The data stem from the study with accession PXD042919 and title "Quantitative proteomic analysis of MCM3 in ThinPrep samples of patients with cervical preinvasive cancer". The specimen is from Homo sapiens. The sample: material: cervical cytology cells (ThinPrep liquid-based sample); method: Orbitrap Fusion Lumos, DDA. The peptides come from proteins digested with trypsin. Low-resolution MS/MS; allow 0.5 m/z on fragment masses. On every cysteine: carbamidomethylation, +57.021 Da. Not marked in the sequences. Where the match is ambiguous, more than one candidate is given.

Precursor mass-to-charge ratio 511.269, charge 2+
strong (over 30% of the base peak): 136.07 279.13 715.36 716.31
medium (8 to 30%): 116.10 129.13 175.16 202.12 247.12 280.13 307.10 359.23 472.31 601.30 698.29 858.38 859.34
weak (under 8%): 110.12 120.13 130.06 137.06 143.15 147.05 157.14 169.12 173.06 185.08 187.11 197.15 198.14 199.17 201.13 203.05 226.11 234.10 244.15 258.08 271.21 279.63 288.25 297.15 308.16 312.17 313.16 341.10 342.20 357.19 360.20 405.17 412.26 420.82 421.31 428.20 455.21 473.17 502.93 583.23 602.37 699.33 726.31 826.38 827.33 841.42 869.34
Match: YE(me)NELALR
Confidence: good, 90%
Mods: methylation on E2
Theoretical neutral mass: 1020.5240 Da
Measured neutral mass: 1020.523 Da
Residues the ladder does not order: none
Ions assigned: 157.14 = y(1)-18; 175.16 = y(1); 271.21 = y(2)-17; 279.13 = a(2); 288.25 = y(2); 307.10 = b(2); 342.20 = y(3)-17; 359.23 = y(3); 360.20 = y(3) 13C; 455.21 = y(4)-17; 472.31 = y(4); 473.17 = y(4) 13C; 601.30 = y(5); 602.37 = y(5) 13C; 698.29 = y(6)-17; 699.33 = y(6)-17 13C; 715.36 = y(6); 716.31 = y(6) 13C; 841.42 = y(7)-17; 858.38 = y(7); 859.34 = y(7) 13C